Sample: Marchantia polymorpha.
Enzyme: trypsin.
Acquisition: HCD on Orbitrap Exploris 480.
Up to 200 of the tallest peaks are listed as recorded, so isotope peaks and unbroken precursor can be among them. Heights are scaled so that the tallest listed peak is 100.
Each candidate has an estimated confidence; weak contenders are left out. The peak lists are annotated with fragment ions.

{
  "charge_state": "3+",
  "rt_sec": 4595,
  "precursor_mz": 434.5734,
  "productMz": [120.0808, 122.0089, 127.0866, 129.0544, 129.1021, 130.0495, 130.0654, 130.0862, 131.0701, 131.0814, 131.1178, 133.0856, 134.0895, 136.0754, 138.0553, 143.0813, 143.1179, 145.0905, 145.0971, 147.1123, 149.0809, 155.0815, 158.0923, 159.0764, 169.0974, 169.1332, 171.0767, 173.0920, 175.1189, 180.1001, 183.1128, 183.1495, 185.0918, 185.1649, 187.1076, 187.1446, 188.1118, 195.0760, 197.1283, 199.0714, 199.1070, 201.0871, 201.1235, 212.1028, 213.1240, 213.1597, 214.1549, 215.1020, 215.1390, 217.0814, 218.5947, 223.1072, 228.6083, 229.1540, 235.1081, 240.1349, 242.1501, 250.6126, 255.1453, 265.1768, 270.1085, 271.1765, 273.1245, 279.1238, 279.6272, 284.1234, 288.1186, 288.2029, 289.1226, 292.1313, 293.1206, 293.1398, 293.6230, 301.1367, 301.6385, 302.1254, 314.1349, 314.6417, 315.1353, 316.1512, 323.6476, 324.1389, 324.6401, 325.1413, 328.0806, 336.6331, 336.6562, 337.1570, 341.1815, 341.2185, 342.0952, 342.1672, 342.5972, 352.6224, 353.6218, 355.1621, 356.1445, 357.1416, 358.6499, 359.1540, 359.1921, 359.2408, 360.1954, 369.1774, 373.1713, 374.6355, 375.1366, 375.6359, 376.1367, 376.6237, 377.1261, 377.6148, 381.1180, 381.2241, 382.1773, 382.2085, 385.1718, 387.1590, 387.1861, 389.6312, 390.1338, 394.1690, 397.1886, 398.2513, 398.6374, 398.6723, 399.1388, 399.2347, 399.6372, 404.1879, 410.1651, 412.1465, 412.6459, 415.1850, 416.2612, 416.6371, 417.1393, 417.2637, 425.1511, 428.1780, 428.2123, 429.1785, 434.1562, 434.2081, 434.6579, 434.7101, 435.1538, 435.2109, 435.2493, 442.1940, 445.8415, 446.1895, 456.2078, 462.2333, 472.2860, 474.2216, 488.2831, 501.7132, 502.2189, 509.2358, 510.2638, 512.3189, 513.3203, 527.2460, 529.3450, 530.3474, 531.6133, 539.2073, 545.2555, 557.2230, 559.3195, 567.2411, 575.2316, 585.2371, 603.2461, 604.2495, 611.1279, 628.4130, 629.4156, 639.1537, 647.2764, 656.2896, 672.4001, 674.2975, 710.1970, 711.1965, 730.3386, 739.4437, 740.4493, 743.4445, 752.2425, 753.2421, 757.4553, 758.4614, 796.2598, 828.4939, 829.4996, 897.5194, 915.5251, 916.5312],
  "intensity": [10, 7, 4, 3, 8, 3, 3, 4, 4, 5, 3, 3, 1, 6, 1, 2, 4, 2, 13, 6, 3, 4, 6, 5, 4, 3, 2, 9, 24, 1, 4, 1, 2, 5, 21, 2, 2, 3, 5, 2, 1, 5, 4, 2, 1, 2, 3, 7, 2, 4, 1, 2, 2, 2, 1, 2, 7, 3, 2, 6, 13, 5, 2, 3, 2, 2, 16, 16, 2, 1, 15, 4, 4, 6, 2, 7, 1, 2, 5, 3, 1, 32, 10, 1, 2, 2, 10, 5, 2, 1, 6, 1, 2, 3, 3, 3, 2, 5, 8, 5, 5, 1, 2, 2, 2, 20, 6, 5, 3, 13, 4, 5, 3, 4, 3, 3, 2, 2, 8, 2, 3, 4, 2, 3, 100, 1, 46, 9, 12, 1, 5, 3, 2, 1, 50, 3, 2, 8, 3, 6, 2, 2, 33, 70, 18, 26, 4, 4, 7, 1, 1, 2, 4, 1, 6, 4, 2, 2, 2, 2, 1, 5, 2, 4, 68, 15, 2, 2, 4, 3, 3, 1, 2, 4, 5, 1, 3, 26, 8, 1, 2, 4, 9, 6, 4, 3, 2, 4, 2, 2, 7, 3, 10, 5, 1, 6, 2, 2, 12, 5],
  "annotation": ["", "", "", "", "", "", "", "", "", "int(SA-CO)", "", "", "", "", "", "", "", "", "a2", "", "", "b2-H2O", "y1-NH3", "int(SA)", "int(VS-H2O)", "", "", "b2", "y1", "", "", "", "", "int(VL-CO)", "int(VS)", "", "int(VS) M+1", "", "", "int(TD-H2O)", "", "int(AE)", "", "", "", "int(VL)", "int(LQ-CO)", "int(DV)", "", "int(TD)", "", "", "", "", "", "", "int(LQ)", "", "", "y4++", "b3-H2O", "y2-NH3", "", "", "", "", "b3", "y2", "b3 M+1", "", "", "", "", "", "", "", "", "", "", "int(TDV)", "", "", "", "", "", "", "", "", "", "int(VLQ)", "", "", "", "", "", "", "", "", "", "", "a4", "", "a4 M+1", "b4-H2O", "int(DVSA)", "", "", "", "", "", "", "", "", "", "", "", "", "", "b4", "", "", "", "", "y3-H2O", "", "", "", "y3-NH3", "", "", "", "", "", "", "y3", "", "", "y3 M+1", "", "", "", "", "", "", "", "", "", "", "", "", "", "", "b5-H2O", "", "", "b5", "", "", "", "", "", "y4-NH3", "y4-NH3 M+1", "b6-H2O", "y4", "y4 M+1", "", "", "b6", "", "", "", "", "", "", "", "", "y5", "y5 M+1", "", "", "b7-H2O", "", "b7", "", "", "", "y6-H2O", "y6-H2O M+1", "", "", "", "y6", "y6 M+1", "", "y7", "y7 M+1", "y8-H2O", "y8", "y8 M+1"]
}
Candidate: ATDVSAEVLQIR
Conf.: 99%
Formula: C55H96N16O20 | Error: -0.2 ppm | Share of listed intensity explained: 37%